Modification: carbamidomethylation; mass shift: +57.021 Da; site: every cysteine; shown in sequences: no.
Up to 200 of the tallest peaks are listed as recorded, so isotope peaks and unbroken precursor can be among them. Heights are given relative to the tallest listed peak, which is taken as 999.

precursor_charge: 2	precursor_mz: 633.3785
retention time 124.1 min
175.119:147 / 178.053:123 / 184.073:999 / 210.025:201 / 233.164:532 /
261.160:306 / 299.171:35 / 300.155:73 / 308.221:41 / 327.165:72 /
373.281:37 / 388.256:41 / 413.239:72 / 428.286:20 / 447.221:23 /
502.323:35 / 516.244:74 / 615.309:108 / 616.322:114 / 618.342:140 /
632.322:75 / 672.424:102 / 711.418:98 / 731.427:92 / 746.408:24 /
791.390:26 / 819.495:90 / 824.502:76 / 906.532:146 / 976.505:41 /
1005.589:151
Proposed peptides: {"LFVSFGLEILK": "high, 99%"}
Precursor mass error: -0.5 ppm | Explained intensity: 38% | Backbone bonds with an ion: 6 of 10 | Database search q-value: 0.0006 | Precursor neutral mass: 1264.742 Da | Order not fixed by the main ion series: L1-F2, G6-L7, I9-K11
Ions assigned:
a2: 233.164
b2: 261.160
y9: 1005.589
y8: 906.532
y6: 672.424
y7: 819.495
int(GLE): 300.155
int(GLEI): 413.239
y3: 373.281
y4: 502.323
int(FGLE): 447.221

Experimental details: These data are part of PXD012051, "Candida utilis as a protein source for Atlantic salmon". Taxonomy: Salmo salar. Sample conditions: material: blood plasma. The protease used was trypsin. Spectra were acquired on Q Exactive.